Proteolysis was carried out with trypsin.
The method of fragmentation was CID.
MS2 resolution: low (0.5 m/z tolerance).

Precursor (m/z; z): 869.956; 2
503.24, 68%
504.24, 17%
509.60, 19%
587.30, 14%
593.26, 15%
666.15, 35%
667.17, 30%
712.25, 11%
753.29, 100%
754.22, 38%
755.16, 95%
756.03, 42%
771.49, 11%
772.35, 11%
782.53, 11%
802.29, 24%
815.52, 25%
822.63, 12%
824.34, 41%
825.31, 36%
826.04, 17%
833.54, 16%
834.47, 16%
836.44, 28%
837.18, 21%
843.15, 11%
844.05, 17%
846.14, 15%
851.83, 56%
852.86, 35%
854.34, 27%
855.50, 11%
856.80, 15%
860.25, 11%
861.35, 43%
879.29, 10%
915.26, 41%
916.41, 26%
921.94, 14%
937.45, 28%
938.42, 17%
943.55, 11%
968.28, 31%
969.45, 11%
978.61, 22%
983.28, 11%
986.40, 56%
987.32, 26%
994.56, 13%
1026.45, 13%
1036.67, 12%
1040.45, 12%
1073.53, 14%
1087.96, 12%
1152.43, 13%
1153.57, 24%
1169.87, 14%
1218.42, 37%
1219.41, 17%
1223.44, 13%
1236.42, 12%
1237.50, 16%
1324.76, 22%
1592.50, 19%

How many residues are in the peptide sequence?
Residues: 16.

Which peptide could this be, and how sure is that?
AMLVTASQLASYDQIK (prob. 99%)

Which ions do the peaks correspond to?
y4 at 503.24 | y5 at 666.15 | y6 at 753.29 | y7 at 824.34 | y8 at 937.45 | y10 at 1152.43 | y11 at 1223.44 | y13²⁺ at 712.25 | y15²⁺ at 834.47 | b6 at 587.30 | b8 at 802.29 | b9 at 915.26 | b10 at 986.40 | b11 at 1073.53 | b12 at 1236.42 | y4+i at 504.24 | y6+i at 754.22 | b9+i at 916.41 | y8+i at 938.42 | b10+i at 987.32

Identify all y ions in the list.
y4, y5, y6, y7, y8, y10, y11, y13 and y15.

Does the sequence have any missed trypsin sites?
Count: 0.

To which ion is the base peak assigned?
m/z 753.29 is labelled y6, which refers to the last 6 residues (SYDQIK), charge 1+.